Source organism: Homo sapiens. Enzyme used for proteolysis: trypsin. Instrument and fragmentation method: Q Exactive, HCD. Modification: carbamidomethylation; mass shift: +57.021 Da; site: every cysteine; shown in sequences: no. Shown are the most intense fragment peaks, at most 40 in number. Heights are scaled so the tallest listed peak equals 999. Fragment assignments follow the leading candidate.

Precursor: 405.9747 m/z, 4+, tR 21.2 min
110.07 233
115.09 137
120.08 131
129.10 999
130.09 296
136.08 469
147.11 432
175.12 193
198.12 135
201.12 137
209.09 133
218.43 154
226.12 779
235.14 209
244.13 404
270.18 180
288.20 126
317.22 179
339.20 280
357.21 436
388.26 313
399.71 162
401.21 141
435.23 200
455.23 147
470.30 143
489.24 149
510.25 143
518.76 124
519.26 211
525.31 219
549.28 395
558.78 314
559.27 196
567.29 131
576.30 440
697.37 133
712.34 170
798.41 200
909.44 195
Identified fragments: [(147.11, "y1 +K"), (317.22, "y3 +GI"), (388.26, "y4 +A"), (525.31, "y5 +H"), (697.37, "y7 +GD"), (798.41, "y8 +T"), (399.71, "y8²⁺"), (576.30, "y11²⁺ +PQQ"), (357.21, "b3 +LDK"), (470.30, "b4 +L"), (129.10, "y1-H2O"), (130.09, "y1-NH3"), (909.44, "y9-NH3"), (455.23, "y9-NH3²⁺"), (518.76, "y10-H2O²⁺"), (519.26, "y10-NH3²⁺"), (567.29, "y11-H2O²⁺"), (339.20, "b3-H2O"), (201.12, "a2"), (198.12, "int. PQ-CO"), (226.12, "int. PQ"), (244.13, "int. DK"), (110.07, "Imm-H")]
Peptide candidates: {"LDKLPQQTGDHAGIK": "99%"}
Formula: C70H117N21O23
Bonds covered: 8 of 14
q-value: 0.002
Organism: Homo sapiens
Precursor neutral mass: 1619.870 Da
Termini: one end was not made by the enzyme